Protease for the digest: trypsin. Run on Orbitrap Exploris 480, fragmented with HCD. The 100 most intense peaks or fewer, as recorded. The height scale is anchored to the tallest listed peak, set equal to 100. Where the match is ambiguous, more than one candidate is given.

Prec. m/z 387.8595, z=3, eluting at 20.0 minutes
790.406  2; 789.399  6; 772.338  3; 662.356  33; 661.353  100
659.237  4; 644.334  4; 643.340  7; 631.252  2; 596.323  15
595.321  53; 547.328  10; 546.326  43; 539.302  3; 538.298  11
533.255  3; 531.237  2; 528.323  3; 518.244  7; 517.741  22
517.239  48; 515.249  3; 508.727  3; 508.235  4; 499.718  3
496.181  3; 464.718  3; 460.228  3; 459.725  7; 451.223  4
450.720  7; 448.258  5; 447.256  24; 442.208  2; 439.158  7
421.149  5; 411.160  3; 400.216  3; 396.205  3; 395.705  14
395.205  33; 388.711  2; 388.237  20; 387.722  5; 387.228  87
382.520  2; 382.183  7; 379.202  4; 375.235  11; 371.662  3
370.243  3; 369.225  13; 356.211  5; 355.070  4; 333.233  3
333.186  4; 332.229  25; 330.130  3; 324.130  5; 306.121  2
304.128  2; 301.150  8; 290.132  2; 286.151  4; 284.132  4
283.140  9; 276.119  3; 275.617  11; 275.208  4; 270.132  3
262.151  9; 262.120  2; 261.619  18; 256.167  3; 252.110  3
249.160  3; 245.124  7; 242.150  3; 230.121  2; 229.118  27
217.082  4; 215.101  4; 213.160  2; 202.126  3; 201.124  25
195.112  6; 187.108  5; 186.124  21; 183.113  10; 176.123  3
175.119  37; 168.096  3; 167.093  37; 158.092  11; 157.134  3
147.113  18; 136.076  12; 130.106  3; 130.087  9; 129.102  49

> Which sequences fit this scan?
* KDEH(cam)GYISR, probable

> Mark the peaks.
imm. Y	136.076
y1-NH3	158.092
y1	175.119
y1 iso1	176.123
y2-NH3	245.124
y2	262.151
b4-NH3^2	275.617
b4-NH3^2 iso1	276.119
b4^2	284.132
b5-NH3^2	304.128
y3	375.235
precursor-NH3^3	382.183
precursor-NH3^3 iso1	382.520
y6^2	395.205
y6^2 iso1	395.705
y6^2 iso2	396.205
internal DEH(cam)-H2O	421.149
internal DEH(cam)	439.158
y7^2	459.725
y7^2 iso1	460.228
internal DEH(cam)G	496.181
y8-H2O^2	508.235
y8-NH3^2	508.727
y8^2	517.239
y8^2 iso1	517.741
y8^2 iso2	518.244
y4	538.298
y4 iso1	539.302
y5	595.321
y5 iso1	596.323
y6	789.399
y6 iso1	790.406

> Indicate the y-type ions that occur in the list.
y1, y2, y3, y4, y5, y6, y7 and y8.